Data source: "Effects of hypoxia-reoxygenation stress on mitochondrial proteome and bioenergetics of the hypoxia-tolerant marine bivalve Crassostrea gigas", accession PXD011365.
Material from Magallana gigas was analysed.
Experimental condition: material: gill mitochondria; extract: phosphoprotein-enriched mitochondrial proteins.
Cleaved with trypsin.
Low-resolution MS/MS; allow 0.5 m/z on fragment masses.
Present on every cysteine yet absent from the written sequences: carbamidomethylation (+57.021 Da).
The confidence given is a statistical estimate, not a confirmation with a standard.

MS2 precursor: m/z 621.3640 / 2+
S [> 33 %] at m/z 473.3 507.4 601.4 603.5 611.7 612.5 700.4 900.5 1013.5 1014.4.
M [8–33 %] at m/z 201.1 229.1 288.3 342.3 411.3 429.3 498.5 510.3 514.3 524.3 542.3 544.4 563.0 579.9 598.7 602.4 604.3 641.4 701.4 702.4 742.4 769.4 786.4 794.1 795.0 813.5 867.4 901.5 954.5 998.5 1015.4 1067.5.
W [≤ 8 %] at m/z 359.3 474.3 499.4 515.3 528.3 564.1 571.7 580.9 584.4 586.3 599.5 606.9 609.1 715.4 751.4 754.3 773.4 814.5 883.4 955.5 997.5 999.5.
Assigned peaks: 201.1: a2, 229.1: b2, 288.3: y2, 342.3: b3, 359.3: y3, 411.3: b4-H2O, 429.3: b4, 473.3: y4, 474.3: y4 isotope, 507.4: y9++, 514.3: a5, 524.3: b5-H2O, 542.3: b5, 584.4: y5-NH3, 601.4: y5, 602.4: y5 isotope, 612.5: parent-H2O++, 641.4: b6, 700.4: y6, 701.4: y6 isotope, 751.4: b7-H2O, 769.4: b7, 813.5: y7, 814.5: y7 isotope, 900.5: y8, 901.5: y8 isotope, 954.5: b9, 955.5: b9 isotope, 1013.5: y9, 1067.5: b10
Matches: {"VELSLVQNALR": "99%"}
Calculated monoisotopic mass: 1240.7139 Da
Precursor mass error: -0.4 ppm
Matched intensity: 67%
Protein match: EF-hand domain-containing protein (A0A8W8JXS6)
Location: 243-253
Protein's organism: Magallana gigas
Neutral mass: 1240.713 Da
Residues the ladder does not order: V1-E2